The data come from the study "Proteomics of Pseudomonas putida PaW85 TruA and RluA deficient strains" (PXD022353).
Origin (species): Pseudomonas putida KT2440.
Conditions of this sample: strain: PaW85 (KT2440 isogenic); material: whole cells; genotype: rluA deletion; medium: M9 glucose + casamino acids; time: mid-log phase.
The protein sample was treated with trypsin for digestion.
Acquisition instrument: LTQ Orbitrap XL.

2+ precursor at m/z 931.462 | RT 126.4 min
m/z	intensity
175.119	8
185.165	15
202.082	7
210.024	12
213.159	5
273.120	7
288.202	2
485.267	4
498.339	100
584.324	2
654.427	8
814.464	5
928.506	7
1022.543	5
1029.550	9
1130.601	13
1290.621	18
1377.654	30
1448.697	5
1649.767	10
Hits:
  LVSNASC[Carbamidomethyl]TTNC[Carbamidomethyl]GVPLLR (almost certain, 99%)
Calculated monoisotopic mass: 1860.9186 Da | Matched intensity: 93% | Cleavages seen: 12 of 16 | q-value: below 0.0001 | Residues the ladder does not order: L1-V2, S3-N4, G12-V13, P14-L15
Labelled peaks:
y1: 175.119
a2: 185.165
int. SN: 202.082
b2: 213.159
int. SNA: 273.120
y2: 288.202
b5: 485.267
y4: 498.339
y6: 654.427
y7: 814.464
y8: 928.506
y9: 1029.550
y10: 1130.601
y11: 1290.621
y12: 1377.654
y13: 1448.697
y15: 1649.767